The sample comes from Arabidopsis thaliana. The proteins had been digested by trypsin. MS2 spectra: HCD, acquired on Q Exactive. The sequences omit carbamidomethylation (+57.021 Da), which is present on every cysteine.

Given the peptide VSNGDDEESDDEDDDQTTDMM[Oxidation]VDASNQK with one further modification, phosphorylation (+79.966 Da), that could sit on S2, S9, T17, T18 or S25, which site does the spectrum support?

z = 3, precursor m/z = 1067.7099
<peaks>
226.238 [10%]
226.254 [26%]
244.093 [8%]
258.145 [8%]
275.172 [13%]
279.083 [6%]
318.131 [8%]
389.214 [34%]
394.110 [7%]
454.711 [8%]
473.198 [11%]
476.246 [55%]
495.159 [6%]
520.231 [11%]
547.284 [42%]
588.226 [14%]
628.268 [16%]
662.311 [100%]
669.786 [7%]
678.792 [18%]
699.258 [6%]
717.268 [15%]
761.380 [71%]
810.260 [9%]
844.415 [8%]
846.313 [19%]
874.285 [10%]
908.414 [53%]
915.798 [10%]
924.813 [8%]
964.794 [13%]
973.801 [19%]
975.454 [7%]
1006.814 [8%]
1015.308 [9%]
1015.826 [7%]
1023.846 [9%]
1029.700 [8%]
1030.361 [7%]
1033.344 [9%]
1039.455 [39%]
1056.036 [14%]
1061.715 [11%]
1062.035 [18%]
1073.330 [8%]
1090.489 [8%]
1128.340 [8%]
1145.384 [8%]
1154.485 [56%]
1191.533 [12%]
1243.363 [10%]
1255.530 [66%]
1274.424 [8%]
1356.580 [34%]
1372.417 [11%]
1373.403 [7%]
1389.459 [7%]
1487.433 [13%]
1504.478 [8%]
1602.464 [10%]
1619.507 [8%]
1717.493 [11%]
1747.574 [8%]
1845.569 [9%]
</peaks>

Modified at S9: VSNGDDEES[Phospho]DDEDDDQTTDMM[Oxidation]VDASNQK. Placement on S9 fits b6 at 588.226, b7 at 717.268 and b8 at 846.313; placement on S2 does not. Localization to S9 is in line with y12++ at 678.792, y12 at 1356.580 and b13 at 1487.433; localization to T17 is not. S9, not T18, is consistent with y12++ at 678.792, y11 at 1255.530 and y12 at 1356.580.

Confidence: very strong
Ion assignments: y6 662.31, y7 761.38, y11 1255.53, y10 1154.49, y4 476.25, y8 908.41, y5 547.28, y9 1039.46, y3 389.21, y12 1356.58, b8 846.31, p-NH3+++ 1062.04, y12++ 678.79, y11++ 628.27, b7 717.27, b6 588.23, y2 275.17, b13 1487.43, y11-CH4SO 1191.53, b15 1717.49, p-H2O+++ 1061.72, b12 1372.42, y9++ 520.23, b5 473.20, b14 1602.46, b11 1243.36, y8++ 454.71, b12-H3PO4 1274.42, y8-CH4SO 844.42, b15-H3PO4 1619.51, y10-CH4SO 1090.49, y2-NH3 258.15, b10 1128.34, b16-H3PO4 1747.57, b11-H3PO4 1145.38, b14-H3PO4 1504.48, internal TTD 318.13, internal DQ 244.09, y9-CH4SO 975.45, internal DMM[Oxidation] 394.11, y12-H2O++ 669.79, b13-H3PO4 1389.46, b10-H3PO4 1030.36, internal MM[Oxidation] 279.08, b7-H2O 699.26, internal TDMM[Oxidation] 495.16